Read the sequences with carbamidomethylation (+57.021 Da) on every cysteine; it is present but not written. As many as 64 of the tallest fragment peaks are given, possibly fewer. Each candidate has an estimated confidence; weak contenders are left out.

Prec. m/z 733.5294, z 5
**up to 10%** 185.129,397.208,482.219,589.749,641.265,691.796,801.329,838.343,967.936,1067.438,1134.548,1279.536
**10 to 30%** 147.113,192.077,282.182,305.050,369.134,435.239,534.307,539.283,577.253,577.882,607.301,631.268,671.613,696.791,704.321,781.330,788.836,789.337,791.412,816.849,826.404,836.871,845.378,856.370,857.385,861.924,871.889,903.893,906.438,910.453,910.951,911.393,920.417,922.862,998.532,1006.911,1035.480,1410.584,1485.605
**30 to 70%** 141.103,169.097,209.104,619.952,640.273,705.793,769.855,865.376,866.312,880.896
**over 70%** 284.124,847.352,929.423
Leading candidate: unassigned

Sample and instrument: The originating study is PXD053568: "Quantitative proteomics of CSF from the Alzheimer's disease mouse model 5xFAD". The sample was obtained from Mus musculus. Conditions of this sample: material: cerebrospinal fluid. The digestion used trypsin. The mass spectrometer used was Q Exactive HF, with HCD as the fragmentation method.